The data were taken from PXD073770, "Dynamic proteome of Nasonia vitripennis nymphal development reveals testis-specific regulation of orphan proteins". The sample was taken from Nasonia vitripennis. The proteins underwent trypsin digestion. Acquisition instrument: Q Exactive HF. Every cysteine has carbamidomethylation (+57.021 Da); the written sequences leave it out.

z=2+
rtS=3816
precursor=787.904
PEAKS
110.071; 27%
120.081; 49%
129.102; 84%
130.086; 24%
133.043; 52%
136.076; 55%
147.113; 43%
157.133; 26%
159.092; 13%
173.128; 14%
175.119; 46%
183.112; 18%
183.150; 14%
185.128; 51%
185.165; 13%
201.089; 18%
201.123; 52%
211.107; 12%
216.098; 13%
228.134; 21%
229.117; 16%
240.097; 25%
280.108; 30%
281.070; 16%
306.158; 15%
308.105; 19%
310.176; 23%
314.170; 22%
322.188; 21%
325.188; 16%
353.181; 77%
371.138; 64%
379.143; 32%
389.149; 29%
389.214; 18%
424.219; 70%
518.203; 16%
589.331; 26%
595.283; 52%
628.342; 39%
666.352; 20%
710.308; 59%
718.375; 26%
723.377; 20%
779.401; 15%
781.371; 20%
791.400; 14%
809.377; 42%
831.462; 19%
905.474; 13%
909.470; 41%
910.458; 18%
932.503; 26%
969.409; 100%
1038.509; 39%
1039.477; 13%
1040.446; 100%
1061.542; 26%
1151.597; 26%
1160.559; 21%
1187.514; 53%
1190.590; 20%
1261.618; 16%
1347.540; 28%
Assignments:
* 129.102 = y1-H2O
* 353.181 = b3
* 424.219 = b4
* 136.076 = Y immonium
* 147.113 = y1
* 909.470 = b8
* 1038.509 = y8
* 1151.597 = y9
* 240.097 = b2
* 130.086 = y1-NH3
* 310.176 = y2
* 666.352 = b6
* 781.371 = y6
* 389.214 = b7-NH3²⁺
* 325.188 = a3
Top hit: [Gln->pyro-Glu]-QQLALEKDVEQYK, probability 98%
Intensity explained: 28% | Backbone bonds with an ion: 9 of 12 | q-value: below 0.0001 | Residues whose order the peaks leave open: Q1-Q2, V9-Q11
Likely co-fragmented peptide: LAEAEETIESLNQK, charge 2, m/z 787.90; its peaks: b2 185.128, b3 314.170, y5 589.331, y6 718.375, y7 831.462, y8 932.503, y9 1061.542, y10 1190.590, y11 1261.618